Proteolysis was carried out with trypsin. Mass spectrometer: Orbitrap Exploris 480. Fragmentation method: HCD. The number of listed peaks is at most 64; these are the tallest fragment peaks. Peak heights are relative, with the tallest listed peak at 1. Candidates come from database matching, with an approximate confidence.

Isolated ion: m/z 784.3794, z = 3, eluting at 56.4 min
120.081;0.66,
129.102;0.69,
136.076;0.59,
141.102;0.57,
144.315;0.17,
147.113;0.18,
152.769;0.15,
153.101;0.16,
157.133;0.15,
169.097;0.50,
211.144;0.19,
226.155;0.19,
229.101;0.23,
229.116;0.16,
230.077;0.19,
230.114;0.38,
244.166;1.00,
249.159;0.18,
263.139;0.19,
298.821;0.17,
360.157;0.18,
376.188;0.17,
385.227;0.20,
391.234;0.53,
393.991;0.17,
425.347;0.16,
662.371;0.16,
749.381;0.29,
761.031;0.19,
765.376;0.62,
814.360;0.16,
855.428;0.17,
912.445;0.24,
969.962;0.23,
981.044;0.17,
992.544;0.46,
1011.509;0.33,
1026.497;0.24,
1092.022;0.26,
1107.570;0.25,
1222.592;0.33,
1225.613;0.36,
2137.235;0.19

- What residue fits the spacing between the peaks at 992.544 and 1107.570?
  Taking the difference yields 115.026, in agreement with aspartate (D), residue mass 115.027.

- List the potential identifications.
  * APMIDNPDFKDDPELYVFPK [0.99]

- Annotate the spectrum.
  immonium F 120.081; y1-H2O 129.102; immonium Y 136.076; a2 141.102; y1 147.113; b2 169.097; y2-H2O 226.155; internal PM 229.101; internal ID 229.116; internal DN 230.077; y2 244.166; internal YV 263.139; internal MID 360.157; y3 391.234; y12^2 749.381; y14^2 855.428; y15^2 912.445; y16^2 969.962; y8 992.544; y17^2 1026.497; y18^2 1092.022; y9 1107.570; y10 1222.592

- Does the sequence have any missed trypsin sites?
  After K10; 1 in total.